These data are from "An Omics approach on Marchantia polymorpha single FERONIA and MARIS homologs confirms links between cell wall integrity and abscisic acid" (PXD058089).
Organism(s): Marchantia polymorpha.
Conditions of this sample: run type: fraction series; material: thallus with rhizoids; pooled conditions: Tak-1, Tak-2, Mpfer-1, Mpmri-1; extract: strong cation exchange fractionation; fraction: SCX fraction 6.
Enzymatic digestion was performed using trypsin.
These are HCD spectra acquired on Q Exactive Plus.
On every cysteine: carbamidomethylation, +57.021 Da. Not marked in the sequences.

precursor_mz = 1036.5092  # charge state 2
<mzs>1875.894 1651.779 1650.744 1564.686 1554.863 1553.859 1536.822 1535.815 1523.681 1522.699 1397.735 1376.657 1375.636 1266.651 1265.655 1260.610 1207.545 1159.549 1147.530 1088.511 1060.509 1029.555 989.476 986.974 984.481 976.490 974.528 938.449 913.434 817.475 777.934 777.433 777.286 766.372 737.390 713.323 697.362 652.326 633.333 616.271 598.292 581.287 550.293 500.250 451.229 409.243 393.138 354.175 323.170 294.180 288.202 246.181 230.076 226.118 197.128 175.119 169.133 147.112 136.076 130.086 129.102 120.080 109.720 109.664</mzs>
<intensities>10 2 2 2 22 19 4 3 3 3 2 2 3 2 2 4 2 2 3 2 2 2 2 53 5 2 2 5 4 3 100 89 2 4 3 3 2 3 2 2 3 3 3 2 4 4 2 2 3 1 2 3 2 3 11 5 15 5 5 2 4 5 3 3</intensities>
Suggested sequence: VPPQQFDLYAFNAGDYVK (prob. 0.99)
Mods: none; Precursor mass error: -0.6 ppm; Backbone bonds with an ion: 16 of 17; Protein's organism: Marchantia polymorpha; Precursor neutral mass: 2071.004 Da; Residues the ladder does not order: G14-D15
Assigned peaks: 120.08 immonium F | 129.10 y1-H2O | 130.09 y1-NH3 | 136.08 immonium Y | 147.11 y1 | 169.13 a2 | 197.13 b2 | 246.18 y2 | 294.18 b3 | 323.17 internal PPQ | 354.18 internal PQQ | 409.24 y3 | 451.23 internal PPQQ | 550.29 b5 | 581.29 y5 | 598.29 internal PPQQF | 616.27 internal PQQFD | 652.33 y6 | 697.36 b6 | 713.32 internal PPQQFD | 766.37 y7 | 913.43 y8 | 938.45 y16²⁺ | 984.48 y9 | 986.97 y17²⁺ | 1147.53 y10 | 1159.55 b10 | 1260.61 y11 | 1375.64 y12 | 1522.70 y13 | 1650.74 y14 | 1875.89 y16